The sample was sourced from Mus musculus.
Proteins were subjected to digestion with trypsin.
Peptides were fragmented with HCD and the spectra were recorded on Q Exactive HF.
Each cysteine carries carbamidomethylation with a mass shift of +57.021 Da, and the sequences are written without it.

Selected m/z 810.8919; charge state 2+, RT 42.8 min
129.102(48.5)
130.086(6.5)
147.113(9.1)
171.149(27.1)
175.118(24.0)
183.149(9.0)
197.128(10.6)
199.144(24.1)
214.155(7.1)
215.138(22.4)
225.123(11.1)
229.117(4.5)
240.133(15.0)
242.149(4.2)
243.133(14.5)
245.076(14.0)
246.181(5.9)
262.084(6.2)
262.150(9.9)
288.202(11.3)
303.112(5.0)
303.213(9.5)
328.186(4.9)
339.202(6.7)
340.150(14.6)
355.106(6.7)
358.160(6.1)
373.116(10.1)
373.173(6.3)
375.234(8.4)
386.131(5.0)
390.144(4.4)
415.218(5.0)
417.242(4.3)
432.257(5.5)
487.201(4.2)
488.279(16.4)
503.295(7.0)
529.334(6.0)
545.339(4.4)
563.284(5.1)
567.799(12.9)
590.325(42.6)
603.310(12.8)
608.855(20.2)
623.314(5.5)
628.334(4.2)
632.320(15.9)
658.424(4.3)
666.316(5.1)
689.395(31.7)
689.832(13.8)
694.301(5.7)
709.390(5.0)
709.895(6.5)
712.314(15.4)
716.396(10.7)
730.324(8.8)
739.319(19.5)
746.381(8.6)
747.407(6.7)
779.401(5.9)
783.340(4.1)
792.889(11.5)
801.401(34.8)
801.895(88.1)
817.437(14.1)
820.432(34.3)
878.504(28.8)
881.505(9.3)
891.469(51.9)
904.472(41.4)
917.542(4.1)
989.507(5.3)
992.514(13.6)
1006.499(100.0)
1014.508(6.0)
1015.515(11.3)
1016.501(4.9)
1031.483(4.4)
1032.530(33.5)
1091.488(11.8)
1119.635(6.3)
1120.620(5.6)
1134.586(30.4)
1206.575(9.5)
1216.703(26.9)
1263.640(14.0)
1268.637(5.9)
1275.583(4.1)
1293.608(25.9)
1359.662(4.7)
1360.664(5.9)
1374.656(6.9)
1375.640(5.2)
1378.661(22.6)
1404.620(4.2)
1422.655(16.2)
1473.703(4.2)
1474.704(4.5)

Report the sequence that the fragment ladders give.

Charge 2+ and m/z 810.8919 put the neutral mass of the precursor at 1619.769 Da.

y series read C-terminus first; origin at water plus a proton (19.018):
y1 175.118: +156.100 = R
y2 262.150: +87.032 = S
y3 375.234: +113.084 = L/I
y4 503.295: +128.061 = Q
y5 590.325: +87.030 = S
y6 689.395: +99.070 = V
y7 820.432: +131.037 = M
y8 891.469: +71.037 = A
y9 1006.499: +115.030 = D
y10 1134.586: +128.087 = K
y11 1263.640: +129.054 = E
y12 1378.661: +115.021 = D
Gap between the last y ion and the whole peptide (MH+): 242.12 = a gap (could be E + L/I, or N + Q, in either order)

Starting from a proton (1.007), the b series reads from the N-terminus:
b2 243.133: +242.126 = a gap (could be E + L/I, or K + N, in either order)
b3 358.160: +115.027 = D
b4 487.201: +129.041 = E
b6 730.324: +243.123 = a gap (could be D + K, or R + S, in either order)

From these steps alone: {242.126}DEKDAMVSQLSR. L = Leu or Ile.

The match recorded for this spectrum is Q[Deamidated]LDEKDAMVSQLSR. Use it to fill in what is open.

- Q[Deamidated]L: calculated 242.127, observed 242.126
Peptide mass: 1619.782 Da (calculated).

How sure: fairly confident, 90%
Identified fragments: 175.118 = y1, 214.155 = int QL-CO, 215.138 = a2, 225.123 = b2-H2O, 229.117 = int LD, 242.149 = int QL, 243.133 = b2, 245.076 = int DE, 262.150 = y2, 340.150 = b3-H2O, 358.160 = b3, 373.173 = int DEK, 375.234 = y3, 487.201 = b4, 503.295 = y4, 567.799 = y10²⁺, 590.325 = y5, 623.314 = y11-H2O²⁺, 632.320 = y11²⁺, 689.395 = y6, 689.832 = y12²⁺, 712.314 = b6-H2O, 730.324 = b6, 746.381 = y13²⁺, 801.895 = precursor-H2O²⁺, 820.432 = y7, 891.469 = y8, 1006.499 = y9, 1134.586 = y10, 1263.640 = y11, 1378.661 = y12